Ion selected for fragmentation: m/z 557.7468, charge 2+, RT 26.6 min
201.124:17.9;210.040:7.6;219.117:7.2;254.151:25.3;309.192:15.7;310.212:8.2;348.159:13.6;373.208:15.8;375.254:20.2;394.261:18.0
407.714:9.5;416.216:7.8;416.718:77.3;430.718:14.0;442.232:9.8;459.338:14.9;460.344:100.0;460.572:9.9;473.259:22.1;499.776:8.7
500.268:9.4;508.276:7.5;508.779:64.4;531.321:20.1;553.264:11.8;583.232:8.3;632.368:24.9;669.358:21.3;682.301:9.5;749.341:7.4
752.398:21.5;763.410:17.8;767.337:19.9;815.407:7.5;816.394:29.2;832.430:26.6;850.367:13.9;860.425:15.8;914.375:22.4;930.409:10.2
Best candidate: SIM[Oxidation]VQS[Phospho]PEK (prob. 0.99)
PTMs: oxidation on M3 and phosphorylation on S6; Elemental formula: C43H76N11O19PS; Theoretical neutral mass: 1113.4777 Da; Explained intensity: 21%; Backbone bonds with an ion: 3 of 8; Protein match: Bifunctional 3'-5' exonuclease/ATP-dependent helicase WRN (WRN, Q14191); Location: 1128-1136; Measured neutral mass: 1113.479 Da; Residues whose order the peaks leave open: S1-I2, V4-S6, P7-K9
Assignments: 373.208 -> y3 | 767.337 -> y6 | 914.375 -> y7 | 201.124 -> b2 | 348.159 -> b3 | 442.232 -> y4-H3PO4 | 669.358 -> y6-H3PO4 | 816.394 -> y7-H3PO4 | 850.367 -> y7-CH4SO

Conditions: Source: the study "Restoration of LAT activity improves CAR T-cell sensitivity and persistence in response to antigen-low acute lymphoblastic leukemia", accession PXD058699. Sample species: Homo sapiens. The sample: strain: Jurkat (CD22BBz CAR clone) co-incubated with NALM6; material: cells; time: 15 min co-incubation; extract: phosphopeptides (TiO2 and Fe-NTA enrichment); fraction: high pH fraction 6. The protease used was trypsin. MS/MS on Q Exactive HF-X, fragmentation by HCD.